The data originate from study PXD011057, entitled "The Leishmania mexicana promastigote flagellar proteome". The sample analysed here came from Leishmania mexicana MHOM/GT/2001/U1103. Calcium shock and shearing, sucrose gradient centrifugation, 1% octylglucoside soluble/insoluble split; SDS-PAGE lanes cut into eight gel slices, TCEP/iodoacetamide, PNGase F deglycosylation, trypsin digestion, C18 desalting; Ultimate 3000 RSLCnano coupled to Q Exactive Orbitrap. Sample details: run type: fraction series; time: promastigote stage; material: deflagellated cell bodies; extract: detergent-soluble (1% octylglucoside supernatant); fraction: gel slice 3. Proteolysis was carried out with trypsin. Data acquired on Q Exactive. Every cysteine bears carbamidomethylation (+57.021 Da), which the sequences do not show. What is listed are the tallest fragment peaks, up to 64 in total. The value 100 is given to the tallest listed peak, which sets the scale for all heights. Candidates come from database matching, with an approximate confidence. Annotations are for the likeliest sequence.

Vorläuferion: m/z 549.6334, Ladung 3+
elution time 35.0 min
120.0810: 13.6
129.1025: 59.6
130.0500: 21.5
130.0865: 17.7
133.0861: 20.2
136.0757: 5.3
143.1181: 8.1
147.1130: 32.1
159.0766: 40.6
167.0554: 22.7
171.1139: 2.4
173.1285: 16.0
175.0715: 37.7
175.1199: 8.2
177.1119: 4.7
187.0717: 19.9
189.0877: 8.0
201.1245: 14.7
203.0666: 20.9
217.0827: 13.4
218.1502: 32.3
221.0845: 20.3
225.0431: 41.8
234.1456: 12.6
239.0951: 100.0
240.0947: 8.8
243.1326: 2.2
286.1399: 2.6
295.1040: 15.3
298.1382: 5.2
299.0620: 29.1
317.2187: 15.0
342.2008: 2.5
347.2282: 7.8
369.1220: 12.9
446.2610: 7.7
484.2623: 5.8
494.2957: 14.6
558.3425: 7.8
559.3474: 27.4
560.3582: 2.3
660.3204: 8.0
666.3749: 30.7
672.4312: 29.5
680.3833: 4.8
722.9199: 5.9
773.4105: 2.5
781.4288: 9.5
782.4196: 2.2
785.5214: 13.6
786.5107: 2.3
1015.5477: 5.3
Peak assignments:
129.1025,y1-H2O
130.0865,y1-NH3
147.1130,y1
175.0715,a2
201.1245,y2-NH3
203.0666,b2
218.1502,y2
298.1382,b3-H2O
317.2187,y3
342.2008,internal LEV
446.2610,y4
558.3425,y10++
559.3474,y5
666.3749,y12++
672.4312,y6
722.9199,y13++
785.5214,y7
Proposed sequence: DSLSESDKIILEVAK (99%)
Intensity explained: 41% | Backbone bonds with an ion: 10 of 14 | Species: Leishmania mexicana | Order taken from the database: D1-S2, S4-E5, S6-K8